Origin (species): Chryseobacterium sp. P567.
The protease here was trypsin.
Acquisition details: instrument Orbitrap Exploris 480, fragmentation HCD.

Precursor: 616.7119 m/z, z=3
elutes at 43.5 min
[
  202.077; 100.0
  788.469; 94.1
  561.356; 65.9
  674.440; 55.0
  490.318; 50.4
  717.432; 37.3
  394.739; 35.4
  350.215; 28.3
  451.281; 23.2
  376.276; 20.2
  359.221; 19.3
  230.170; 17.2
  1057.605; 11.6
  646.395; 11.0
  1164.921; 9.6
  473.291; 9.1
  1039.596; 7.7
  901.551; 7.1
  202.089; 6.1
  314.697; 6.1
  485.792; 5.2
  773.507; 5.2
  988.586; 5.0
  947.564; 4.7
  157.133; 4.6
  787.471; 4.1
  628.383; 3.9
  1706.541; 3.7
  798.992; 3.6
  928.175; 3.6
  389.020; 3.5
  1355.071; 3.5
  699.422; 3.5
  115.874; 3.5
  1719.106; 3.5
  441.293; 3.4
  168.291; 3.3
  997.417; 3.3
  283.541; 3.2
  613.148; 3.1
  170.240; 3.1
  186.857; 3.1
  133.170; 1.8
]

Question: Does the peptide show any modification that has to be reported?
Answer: Yes. Modification(s): a TMT 6/10/11-plex tag on the N-terminus and a TMT 6/10/11-plex tag on K14.

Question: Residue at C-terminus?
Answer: K, lysine.

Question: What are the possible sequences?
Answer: (+229.16)-TTLTAAISSVLANK(+229.16), probability 0.99

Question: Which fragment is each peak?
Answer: intact tag (230.170), y1 (376.276), y2-NH3 (473.291), y2 (490.318), y3 (561.356), b4-H2O (628.383), b4 (646.395), y4 (674.440), b5-H2O (699.422), b5 (717.432), y5 (773.507), b6 (788.469), b7 (901.551), y7 (947.564), b8 (988.586), b9-H2O (1057.605)

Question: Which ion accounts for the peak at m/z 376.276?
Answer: The ion y1 gives the peak at m/z 376.276; it corresponds to the last residue (K), charge 1+.

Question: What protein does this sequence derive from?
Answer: Elongation factor Tu (tuf, A0A0N0ZV85, Chryseobacterium indologenes), residues 26 to 39.

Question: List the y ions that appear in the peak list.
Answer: y1, y2, y3, y4, y5 and y7.

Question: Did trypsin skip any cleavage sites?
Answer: None present.